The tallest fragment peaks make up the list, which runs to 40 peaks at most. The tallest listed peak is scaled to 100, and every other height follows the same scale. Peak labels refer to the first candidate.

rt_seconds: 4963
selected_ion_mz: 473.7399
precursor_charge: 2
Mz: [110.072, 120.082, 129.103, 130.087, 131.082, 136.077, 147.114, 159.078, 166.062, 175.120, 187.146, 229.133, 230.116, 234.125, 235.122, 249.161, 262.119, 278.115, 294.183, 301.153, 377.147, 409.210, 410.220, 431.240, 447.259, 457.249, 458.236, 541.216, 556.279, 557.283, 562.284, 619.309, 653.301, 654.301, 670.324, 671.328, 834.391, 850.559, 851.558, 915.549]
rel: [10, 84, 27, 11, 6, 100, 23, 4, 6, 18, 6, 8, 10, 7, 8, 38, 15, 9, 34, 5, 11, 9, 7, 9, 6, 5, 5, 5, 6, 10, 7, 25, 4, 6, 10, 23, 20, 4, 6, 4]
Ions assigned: 147.114: y1, 294.183: y2, 409.210: y3, 556.279: y4, 670.324: y5, 653.301: b5, 129.103: y1-H2O, 130.087: y1-NH3, 249.161: a2, 234.125: internal NF-CO, 262.119: internal NF, 278.115: internal YN, 377.147: internal NFD, 120.082: immonium F, 136.077: immonium Y
Proposed sequence: LYNFDFK (very strong, 99%)
Chemical formula: C47H63N9O12 | Precursor mass error: +5.9 ppm | Backbone bonds with an ion: 5 of 6 | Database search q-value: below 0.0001 | Order not fixed by the main ion series: L1-Y2

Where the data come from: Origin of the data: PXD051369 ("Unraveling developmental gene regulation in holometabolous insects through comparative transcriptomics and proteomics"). Sampled organism(s): Bombyx mori. The digestion used trypsin. Fragment spectra were generated by HCD and measured on Orbitrap Exploris 480.